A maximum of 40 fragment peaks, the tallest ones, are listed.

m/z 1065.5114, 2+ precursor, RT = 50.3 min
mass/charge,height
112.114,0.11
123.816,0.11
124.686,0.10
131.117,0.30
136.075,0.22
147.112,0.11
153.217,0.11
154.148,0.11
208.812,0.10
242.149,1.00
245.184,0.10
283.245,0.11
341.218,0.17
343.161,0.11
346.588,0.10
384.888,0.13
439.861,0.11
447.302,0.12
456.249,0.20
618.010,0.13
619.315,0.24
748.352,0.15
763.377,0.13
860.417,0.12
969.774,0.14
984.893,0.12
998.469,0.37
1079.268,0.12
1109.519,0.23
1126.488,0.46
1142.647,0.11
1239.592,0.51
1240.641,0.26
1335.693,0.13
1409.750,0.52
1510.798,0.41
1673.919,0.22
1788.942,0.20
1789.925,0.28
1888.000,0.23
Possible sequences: {"LQVDYTGLIQSYEQNETK via the M+1 peak": "fairly high"}
PTMs: none
Elemental formula: C93H145N23O34
Share of listed intensity explained: 37%
Cleavages seen: 8 of 17
From protein: Thyroid receptor-interacting protein 11 (TRIP11, Q15643)
Protein positions: 1263-1280
Taxon: Homo sapiens
Neutral mass: 2129.008 Da (M+1 peak)
Annotated peaks:
immonium Y 136.075
y1 147.112
b2 242.149
b3 341.218
internal-QVD 343.161
b4 456.249
b5 619.315
y6 748.352
y9 1126.488
y10 1239.592

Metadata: Sample species: Homo sapiens. Digestion enzyme: trypsin. Spectra were acquired by HCD fragmentation.